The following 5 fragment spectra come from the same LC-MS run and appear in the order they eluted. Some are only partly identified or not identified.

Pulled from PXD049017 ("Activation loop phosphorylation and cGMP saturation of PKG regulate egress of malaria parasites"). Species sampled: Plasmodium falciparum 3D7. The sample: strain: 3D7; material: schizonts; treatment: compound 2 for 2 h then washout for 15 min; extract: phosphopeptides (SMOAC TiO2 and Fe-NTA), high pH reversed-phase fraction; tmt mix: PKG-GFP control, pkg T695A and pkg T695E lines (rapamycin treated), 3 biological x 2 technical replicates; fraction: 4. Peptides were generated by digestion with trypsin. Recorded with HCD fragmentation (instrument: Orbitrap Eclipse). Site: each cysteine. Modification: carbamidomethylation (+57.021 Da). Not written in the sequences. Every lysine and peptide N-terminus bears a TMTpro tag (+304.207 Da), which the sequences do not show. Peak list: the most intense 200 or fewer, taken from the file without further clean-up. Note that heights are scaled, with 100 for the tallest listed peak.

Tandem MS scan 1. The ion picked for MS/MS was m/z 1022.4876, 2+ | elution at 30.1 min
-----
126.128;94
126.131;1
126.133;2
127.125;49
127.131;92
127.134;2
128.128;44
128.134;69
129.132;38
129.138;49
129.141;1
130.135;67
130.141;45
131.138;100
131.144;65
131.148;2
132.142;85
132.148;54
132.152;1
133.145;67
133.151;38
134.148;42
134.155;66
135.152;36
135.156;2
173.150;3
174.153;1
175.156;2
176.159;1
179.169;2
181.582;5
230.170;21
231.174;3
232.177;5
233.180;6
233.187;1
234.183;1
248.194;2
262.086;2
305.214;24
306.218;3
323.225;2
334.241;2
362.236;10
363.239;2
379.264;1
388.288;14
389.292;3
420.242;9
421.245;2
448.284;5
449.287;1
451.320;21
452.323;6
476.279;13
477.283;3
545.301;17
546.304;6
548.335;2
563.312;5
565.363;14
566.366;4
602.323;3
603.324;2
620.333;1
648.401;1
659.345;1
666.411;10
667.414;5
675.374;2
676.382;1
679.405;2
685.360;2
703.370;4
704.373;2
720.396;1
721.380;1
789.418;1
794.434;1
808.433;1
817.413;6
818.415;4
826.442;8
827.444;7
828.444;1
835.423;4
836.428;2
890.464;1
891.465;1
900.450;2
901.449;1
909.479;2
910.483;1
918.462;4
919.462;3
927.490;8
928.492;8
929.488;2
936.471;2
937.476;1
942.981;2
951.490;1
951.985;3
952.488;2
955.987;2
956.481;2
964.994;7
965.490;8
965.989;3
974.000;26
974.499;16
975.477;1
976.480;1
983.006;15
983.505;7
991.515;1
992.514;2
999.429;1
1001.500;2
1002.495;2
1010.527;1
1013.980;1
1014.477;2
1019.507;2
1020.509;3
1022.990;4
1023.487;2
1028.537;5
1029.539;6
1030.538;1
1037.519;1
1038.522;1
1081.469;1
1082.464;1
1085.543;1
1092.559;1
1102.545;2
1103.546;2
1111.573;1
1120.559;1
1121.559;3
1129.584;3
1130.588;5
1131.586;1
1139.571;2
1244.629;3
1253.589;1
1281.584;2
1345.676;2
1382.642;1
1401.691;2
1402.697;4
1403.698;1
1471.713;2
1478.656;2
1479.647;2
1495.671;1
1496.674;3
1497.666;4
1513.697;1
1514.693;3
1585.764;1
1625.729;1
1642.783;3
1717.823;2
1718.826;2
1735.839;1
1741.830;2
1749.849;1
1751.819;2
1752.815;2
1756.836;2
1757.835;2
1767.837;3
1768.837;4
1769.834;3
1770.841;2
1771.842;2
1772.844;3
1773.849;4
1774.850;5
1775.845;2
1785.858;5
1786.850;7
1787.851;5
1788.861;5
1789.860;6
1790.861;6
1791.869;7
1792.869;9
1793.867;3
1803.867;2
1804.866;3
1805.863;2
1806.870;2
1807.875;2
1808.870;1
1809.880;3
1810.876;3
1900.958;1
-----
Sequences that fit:
1. GNS(ph)GTNTTTCTNK: possible, 40%
2. GNSGT(ph)NTTTCTNK: possible, 40%
3. GNSGTNT(ph)TTCTNK: unlikely, 10%
Positional isomers that this scan does not fully resolve.
Assignments for the leading candidate: 126.128 -> reporter, 126.131 -> reporter, 126.133 -> reporter, 127.125 -> reporter, 127.131 -> reporter, 127.134 -> reporter, 128.128 -> reporter, 128.134 -> reporter, 129.132 -> reporter, 129.138 -> reporter, 129.141 -> reporter, 130.135 -> reporter, 130.141 -> reporter, 131.138 -> reporter, 131.144 -> reporter, 131.148 -> reporter, 132.142 -> reporter, 132.148 -> reporter, 132.152 -> reporter, 133.145 -> reporter, 133.151 -> reporter, 134.148 -> reporter, 134.155 -> reporter, 135.152 -> reporter, 135.156 -> reporter, 305.214 -> tag ion, 306.218 -> tag ion iso1, 334.241 -> a1, 362.236 -> b1, 363.239 -> b1 iso1, 448.284 -> a2, 449.287 -> a2 iso1, 451.320 -> y1, 452.323 -> y1 iso1, 476.279 -> b2, 477.283 -> b2 iso1, 545.301 -> b3-H3PO4, 546.304 -> b3-H3PO4 iso1, 548.335 -> y2-NH3, 565.363 -> y2, 566.366 -> y2 iso1, 602.323 -> b4-H3PO4, 603.324 -> b4-H3PO4 iso1, 648.401 -> y3-H2O, 666.411 -> y3, 667.414 -> y3 iso1, 703.370 -> b5-H3PO4, 704.373 -> b5-H3PO4 iso1, 808.433 -> y4-H2O, 817.413 -> b6-H3PO4, 818.415 -> b6-H3PO4 iso1, 826.442 -> y4, 827.444 -> y4 iso1, 828.444 -> y4 iso2, 909.479 -> y5-H2O, 910.483 -> y5-H2O iso1, 918.462 -> b7-H3PO4, 919.462 -> b7-H3PO4 iso1, 927.490 -> y5, 928.492 -> y5 iso1, 929.488 -> y5 iso2, 1010.527 -> y6-H2O, 1013.980 -> prec-NH3 2+, 1014.477 -> prec-NH3 2+ iso1, 1019.507 -> b8-H3PO4, 1028.537 -> y6, 1111.573 -> y7-H2O, 1120.559 -> b9-H3PO4, 1129.584 -> y7, 1401.691 -> y10, 1495.671 -> b12-H3PO4

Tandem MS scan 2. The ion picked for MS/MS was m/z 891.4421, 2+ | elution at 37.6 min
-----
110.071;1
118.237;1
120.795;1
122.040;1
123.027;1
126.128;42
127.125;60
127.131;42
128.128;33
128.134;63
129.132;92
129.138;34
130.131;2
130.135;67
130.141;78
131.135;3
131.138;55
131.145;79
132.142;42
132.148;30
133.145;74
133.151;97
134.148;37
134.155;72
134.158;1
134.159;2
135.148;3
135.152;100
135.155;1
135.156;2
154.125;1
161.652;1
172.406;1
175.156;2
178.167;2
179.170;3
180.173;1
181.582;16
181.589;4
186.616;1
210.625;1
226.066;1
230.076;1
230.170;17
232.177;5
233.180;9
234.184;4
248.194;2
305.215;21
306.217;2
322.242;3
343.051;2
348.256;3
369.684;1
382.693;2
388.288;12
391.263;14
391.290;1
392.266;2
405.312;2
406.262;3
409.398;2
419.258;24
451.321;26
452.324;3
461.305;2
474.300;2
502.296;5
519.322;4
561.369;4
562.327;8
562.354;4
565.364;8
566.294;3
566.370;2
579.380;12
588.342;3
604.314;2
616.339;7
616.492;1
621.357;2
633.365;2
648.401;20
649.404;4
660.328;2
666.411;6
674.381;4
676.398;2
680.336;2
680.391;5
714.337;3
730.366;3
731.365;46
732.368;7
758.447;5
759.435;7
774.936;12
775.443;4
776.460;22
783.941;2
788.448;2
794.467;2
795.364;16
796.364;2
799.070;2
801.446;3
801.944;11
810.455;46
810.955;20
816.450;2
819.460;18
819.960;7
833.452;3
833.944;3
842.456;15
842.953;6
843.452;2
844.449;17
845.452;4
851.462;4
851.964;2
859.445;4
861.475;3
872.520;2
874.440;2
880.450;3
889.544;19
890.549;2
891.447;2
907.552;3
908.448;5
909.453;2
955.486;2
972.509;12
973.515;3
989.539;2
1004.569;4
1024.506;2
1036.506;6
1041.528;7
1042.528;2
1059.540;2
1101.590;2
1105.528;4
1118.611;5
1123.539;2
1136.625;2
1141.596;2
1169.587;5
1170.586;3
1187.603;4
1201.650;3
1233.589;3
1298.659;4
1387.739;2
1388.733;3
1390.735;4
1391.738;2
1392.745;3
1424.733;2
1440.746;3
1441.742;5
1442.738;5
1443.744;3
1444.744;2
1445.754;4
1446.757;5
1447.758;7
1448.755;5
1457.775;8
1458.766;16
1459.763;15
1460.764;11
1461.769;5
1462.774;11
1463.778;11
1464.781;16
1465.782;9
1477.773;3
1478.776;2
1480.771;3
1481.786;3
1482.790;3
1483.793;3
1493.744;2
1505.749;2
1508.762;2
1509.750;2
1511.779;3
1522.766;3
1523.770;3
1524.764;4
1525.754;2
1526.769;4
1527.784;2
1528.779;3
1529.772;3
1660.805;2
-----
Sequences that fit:
1. NM(ox)NDIQS(ph)QK: confident, 99%
Molecular formula: C58[13C]14H123N16[15N]4O27PS
Backbone bonds with an ion: 8 of 8
Assignments: 126.128 -> reporter, 127.125 -> reporter, 127.131 -> reporter, 128.128 -> reporter, 128.134 -> reporter, 129.132 -> reporter, 129.138 -> reporter, 130.131 -> reporter, 130.135 -> reporter, 130.141 -> reporter, 131.135 -> reporter, 131.138 -> reporter, 131.145 -> reporter, 132.142 -> reporter, 132.148 -> reporter, 133.145 -> reporter, 133.151 -> reporter, 134.148 -> reporter, 134.155 -> reporter, 134.158 -> reporter, 134.159 -> reporter, 135.148 -> reporter, 135.152 -> reporter, 135.155 -> reporter, 135.156 -> reporter, 305.215 -> tag ion, 306.217 -> tag ion iso1, 391.263 -> a1, 392.266 -> a1 iso1, 419.258 -> b1, 451.321 -> y1, 452.324 -> y1 iso1, 502.296 -> b2-CH4SO, 561.369 -> y2-H2O, 562.354 -> y2-NH3, 566.294 -> b2, 579.380 -> y2, 616.339 -> b3-CH4SO, 648.401 -> y3-H3PO4, 649.404 -> y3-H3PO4 iso1, 680.336 -> b3, 731.365 -> b4-CH4SO, 732.368 -> b4-CH4SO iso1, 776.460 -> y4-H3PO4, 795.364 -> b4, 796.364 -> b4 iso1, 842.456 -> prec-H3PO4 2+, 842.953 -> prec-H3PO4 2+ iso1, 843.452 -> prec-H3PO4 2+ iso2, 844.449 -> b5-CH4SO, 845.452 -> b5-CH4SO iso1, 859.445 -> prec-CH4SO 2+, 874.440 -> y4, 880.450 -> a5, 889.544 -> y5-H3PO4, 890.549 -> y5-H3PO4 iso1, 891.447 -> prec 2+, 908.448 -> b5, 909.453 -> b5 iso1, 972.509 -> b6-CH4SO, 973.515 -> b6-CH4SO iso1, 1004.569 -> y6-H3PO4, 1036.506 -> b6, 1105.528 -> b7-H3PO4, 1118.611 -> y7-H3PO4, 1233.589 -> b8-H3PO4

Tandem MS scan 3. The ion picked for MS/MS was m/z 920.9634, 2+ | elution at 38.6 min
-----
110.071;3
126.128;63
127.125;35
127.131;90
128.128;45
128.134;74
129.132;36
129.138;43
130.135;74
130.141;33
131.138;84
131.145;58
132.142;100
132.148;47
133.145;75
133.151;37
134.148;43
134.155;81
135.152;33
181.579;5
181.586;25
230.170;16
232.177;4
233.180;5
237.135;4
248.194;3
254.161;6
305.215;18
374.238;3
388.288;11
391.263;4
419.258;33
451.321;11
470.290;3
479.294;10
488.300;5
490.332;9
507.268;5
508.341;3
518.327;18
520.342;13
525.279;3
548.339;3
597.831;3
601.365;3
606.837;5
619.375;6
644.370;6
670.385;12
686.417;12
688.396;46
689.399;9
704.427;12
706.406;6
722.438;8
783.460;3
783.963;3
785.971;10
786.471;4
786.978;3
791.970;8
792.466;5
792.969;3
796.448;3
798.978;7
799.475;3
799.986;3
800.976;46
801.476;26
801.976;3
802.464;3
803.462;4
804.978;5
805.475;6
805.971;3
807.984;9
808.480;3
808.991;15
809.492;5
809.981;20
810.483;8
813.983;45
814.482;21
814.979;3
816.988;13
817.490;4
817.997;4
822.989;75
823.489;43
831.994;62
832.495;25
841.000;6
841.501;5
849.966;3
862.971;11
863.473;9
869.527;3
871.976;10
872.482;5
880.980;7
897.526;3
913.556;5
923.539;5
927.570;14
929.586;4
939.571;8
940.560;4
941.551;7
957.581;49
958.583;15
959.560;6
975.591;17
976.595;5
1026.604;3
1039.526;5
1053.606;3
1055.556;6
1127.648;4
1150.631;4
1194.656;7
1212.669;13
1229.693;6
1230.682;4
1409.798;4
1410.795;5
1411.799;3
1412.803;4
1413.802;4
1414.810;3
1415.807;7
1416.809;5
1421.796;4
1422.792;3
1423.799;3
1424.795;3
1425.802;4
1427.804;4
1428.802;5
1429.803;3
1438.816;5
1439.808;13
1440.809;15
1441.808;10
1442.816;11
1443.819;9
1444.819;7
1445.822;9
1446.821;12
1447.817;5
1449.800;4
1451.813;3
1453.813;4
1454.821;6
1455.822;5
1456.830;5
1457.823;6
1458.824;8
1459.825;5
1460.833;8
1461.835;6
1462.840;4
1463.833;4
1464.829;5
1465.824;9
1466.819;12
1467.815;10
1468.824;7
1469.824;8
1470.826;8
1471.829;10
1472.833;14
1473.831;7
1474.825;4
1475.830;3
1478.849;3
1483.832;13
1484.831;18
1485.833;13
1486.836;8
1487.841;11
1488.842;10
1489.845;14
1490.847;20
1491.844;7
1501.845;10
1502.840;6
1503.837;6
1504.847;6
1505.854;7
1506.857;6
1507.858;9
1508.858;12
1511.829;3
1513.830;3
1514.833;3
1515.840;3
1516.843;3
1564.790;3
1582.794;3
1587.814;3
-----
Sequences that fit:
1. NVTS(ph)PRPSS(ph)K: probable, 90%
2. NVTS(ph)PRPS(ph)SK: unlikely, 10%
Positional isomers that this scan does not fully resolve.
Molecular formula: C60[13C]14H129N17[15N]4O28P2
Backbone bonds with an ion: 6 of 9
Assignments for the leading candidate: 126.128 -> reporter, 127.125 -> reporter, 127.131 -> reporter, 128.128 -> reporter, 128.134 -> reporter, 129.132 -> reporter, 129.138 -> reporter, 130.135 -> reporter, 130.141 -> reporter, 131.138 -> reporter, 131.145 -> reporter, 132.142 -> reporter, 132.148 -> reporter, 133.145 -> reporter, 133.151 -> reporter, 134.148 -> reporter, 134.155 -> reporter, 135.152 -> reporter, 305.215 -> tag ion, 391.263 -> a1, 419.258 -> b1, 451.321 -> y1, 479.294 -> y6-H3PO4 2+, 490.332 -> a2, 518.327 -> b2, 520.342 -> y2-H3PO4, 601.365 -> b3-H2O, 619.375 -> b3, 688.396 -> b4-H3PO4, 689.399 -> b4-H3PO4 iso1, 704.427 -> y4-H3PO4, 871.976 -> prec-H3PO4 2+, 872.482 -> prec-H3PO4 2+ iso1, 941.551 -> b6-H3PO4, 957.581 -> y6-H3PO4, 958.583 -> y6-H3PO4 iso1, 1039.526 -> b6, 1055.556 -> y6

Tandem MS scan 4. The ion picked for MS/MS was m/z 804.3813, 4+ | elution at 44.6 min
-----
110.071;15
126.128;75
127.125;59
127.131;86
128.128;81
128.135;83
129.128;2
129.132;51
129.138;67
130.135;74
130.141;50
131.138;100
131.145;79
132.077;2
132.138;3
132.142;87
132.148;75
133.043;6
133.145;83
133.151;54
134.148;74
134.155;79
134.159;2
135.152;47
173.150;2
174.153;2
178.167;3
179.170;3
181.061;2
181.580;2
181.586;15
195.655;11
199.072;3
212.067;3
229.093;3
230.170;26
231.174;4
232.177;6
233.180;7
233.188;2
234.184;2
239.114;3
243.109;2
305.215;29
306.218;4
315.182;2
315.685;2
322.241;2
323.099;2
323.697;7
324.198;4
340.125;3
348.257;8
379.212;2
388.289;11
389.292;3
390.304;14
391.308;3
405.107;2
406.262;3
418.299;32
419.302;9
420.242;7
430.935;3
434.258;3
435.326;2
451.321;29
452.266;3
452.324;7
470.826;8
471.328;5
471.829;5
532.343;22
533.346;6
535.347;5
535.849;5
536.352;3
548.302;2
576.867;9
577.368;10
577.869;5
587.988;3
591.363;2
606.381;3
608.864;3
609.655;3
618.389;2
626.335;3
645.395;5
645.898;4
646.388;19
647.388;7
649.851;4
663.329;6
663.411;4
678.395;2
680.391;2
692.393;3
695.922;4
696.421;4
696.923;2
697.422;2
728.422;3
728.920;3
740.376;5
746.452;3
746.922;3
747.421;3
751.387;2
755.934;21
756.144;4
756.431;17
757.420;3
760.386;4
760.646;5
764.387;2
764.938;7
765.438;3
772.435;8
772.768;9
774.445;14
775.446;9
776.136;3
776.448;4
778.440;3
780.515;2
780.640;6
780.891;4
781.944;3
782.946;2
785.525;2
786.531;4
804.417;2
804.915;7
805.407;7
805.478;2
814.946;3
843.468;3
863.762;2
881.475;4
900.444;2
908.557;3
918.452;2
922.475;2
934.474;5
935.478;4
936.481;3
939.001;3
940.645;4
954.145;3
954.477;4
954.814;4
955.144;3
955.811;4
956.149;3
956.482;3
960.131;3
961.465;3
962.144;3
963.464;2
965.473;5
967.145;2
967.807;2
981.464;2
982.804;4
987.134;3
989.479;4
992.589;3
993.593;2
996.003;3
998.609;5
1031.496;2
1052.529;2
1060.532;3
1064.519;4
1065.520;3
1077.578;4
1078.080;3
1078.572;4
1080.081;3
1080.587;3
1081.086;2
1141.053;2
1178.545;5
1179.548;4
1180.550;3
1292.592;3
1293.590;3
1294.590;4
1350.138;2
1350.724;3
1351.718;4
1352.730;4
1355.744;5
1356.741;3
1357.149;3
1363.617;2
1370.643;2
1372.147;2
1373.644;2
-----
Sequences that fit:
1. INNQCEDNS(ph)EGDTHM(ox)EGKK: possible, 55%
2. INNQCEDNSEGDT(ph)HM(ox)EGKK: possible, 40%
Positional isomers that this scan does not fully resolve.
Assignments for the leading candidate: 110.071 -> Imm-H, 126.128 -> reporter, 127.125 -> reporter, 127.131 -> reporter, 128.128 -> reporter, 128.135 -> reporter, 129.128 -> reporter, 129.132 -> reporter, 129.138 -> reporter, 130.135 -> reporter, 130.141 -> reporter, 131.138 -> reporter, 131.145 -> reporter, 132.138 -> reporter, 132.142 -> reporter, 132.148 -> reporter, 133.043 -> Imm-C(cam), 133.145 -> reporter, 133.151 -> reporter, 134.148 -> reporter, 134.155 -> reporter, 134.159 -> reporter, 135.152 -> reporter, 305.215 -> tag ion, 306.218 -> tag ion iso1, 390.304 -> a1, 391.308 -> a1 iso1, 405.107 -> internal CED, 418.299 -> b1, 419.302 -> b1 iso1, 451.321 -> y1, 452.324 -> y1 iso1, 470.826 -> y3 2+, 471.328 -> y3 2+ iso1, 471.829 -> y3 2+ iso2, 532.343 -> b2, 533.346 -> b2 iso1, 535.347 -> y4 2+, 535.849 -> y4 2+ iso1, 536.352 -> y4 2+ iso2, 576.867 -> y5-CH4SO 2+, 577.368 -> y5-CH4SO 2+ iso1, 577.869 -> y5-CH4SO 2+ iso2, 608.864 -> y5 2+, 618.389 -> a3, 646.388 -> b3, 647.388 -> b3 iso1, 746.452 -> a4, 757.420 -> b4-NH3, 774.445 -> b4, 775.446 -> b4 iso1, 776.448 -> b4 iso2, 934.474 -> b5, 935.478 -> b5 iso1, 936.481 -> b5 iso2, 940.645 -> y3, 1178.545 -> b7, 1179.548 -> b7 iso1, 1180.550 -> b7 iso2, 1292.592 -> b8, 1293.590 -> b8 iso1, 1294.590 -> b8 iso2

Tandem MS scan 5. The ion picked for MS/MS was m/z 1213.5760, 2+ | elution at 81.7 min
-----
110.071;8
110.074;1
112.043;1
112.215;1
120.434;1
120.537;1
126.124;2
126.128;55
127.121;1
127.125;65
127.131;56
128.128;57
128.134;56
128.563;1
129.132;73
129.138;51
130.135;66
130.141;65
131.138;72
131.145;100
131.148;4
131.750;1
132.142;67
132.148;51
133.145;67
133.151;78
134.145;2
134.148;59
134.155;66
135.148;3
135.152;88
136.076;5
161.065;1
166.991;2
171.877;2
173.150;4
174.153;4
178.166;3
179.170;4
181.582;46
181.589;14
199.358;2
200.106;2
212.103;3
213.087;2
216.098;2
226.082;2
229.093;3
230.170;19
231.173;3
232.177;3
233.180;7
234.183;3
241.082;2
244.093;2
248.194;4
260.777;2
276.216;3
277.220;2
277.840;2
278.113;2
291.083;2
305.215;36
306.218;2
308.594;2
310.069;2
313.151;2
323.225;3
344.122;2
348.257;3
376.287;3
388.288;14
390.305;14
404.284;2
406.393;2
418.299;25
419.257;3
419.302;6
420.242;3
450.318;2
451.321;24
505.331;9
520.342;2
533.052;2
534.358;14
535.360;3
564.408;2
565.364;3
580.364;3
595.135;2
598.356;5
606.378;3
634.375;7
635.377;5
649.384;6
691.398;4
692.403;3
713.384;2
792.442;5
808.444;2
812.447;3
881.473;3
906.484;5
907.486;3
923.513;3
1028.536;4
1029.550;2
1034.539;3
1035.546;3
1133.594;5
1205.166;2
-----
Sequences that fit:
1. ISEGTNQTT(ph)FSYDM(ox)K: unlikely, 35%
2. ISEGTNQTTFS(ph)YDM(ox)K: unlikely, 30%
3. ISEGTNQT(ph)TFSYDM(ox)K: unlikely, 25%
4. ISEGTNQTTFSY(ph)DM(ox)K: unlikely, 10%
Positional isomers that this scan does not fully resolve.
Assignments for the leading candidate: 126.124 -> reporter, 126.128 -> reporter, 127.121 -> reporter, 127.125 -> reporter, 127.131 -> reporter, 128.128 -> reporter, 128.134 -> reporter, 129.132 -> reporter, 129.138 -> reporter, 130.135 -> reporter, 130.141 -> reporter, 131.138 -> reporter, 131.145 -> reporter, 131.148 -> reporter, 132.142 -> reporter, 132.148 -> reporter, 133.145 -> reporter, 133.151 -> reporter, 134.145 -> reporter, 134.148 -> reporter, 134.155 -> reporter, 135.148 -> reporter, 135.152 -> reporter, 136.076 -> Imm-Y, 305.215 -> tag ion, 306.218 -> tag ion iso1, 390.305 -> a1, 418.299 -> b1, 419.302 -> b1 iso1, 451.321 -> y1, 505.331 -> b2, 534.358 -> y2-CH4SO, 535.360 -> y2-CH4SO iso1, 598.356 -> y2, 606.378 -> a3, 634.375 -> b3, 635.377 -> b3 iso1, 649.384 -> y3-CH4SO, 691.398 -> b4, 692.403 -> b4 iso1, 713.384 -> y3, 792.442 -> b5, 812.447 -> y4-CH4SO, 906.484 -> b6, 907.486 -> b6 iso1, 1034.539 -> b7, 1035.546 -> b7 iso1